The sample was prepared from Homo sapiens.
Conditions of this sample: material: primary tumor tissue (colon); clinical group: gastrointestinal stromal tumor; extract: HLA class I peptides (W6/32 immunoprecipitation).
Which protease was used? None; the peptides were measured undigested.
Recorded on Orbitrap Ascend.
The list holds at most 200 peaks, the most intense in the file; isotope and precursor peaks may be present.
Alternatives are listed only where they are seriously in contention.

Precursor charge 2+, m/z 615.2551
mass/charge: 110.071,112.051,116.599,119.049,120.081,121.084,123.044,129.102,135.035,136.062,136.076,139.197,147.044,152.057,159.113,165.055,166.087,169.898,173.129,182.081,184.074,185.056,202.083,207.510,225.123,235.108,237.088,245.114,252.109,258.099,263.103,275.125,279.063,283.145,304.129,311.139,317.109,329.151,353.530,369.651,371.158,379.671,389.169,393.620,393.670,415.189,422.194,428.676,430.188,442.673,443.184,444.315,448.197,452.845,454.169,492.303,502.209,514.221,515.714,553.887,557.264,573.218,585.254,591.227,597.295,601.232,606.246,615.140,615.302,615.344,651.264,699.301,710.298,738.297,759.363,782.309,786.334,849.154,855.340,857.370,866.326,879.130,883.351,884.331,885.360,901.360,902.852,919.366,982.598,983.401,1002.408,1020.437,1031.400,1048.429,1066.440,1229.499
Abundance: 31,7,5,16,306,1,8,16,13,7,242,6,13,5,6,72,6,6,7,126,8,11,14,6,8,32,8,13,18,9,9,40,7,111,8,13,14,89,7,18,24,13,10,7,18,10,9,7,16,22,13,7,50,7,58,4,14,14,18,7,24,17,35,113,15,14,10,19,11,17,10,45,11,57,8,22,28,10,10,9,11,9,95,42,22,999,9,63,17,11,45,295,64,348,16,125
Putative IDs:
1. YFHHNSDFY	0.99
Error: +1.5 ppm; Cleavages seen: 8 of 8; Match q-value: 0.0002; Protein match: Low affinity immunoglobulin gamma Fc region receptor III-A (FCGR3A, P08637); Observed mass: 1228.496 Da
Peak labels: 182.081 (y1+), 329.151 (y2+), 782.309 (y6+), 919.366 (y7+), 1066.440 (y8+), 311.139 (b2+), 448.197 (b3+), 585.254 (b4+), 699.301 (b5+), 786.334 (b6+), 393.670 (b6++), 901.360 (b7+), 1048.429 (b8+), 430.188 (b3-H2O+), 883.351 (b7-H2O+), 884.331 (b7-NH3+), 442.673 (b7-NH3++), 1031.400 (b8-NH3+), 515.714 (b8-H2O++), 283.145 (a2+), 557.264 (a4+), 1020.437 (a8+), 606.246 (p-H2O++), 1229.499 (p+), 184.074 (int(NS-H2O)), 202.083 (int(NS)), 235.108 (int(DF-CO)), 252.109 (int(HN)), 263.103 (int(DF)), 275.125 (int(HH)), 317.109 (int(NSD)), 389.169 (int(HHN)), 422.194 (int(FHH)), 454.169 (int(HNSD)), 110.071 (immonium H), 120.081 (immonium F), 136.076 (immonium Y), 121.084 (immonium F M+1)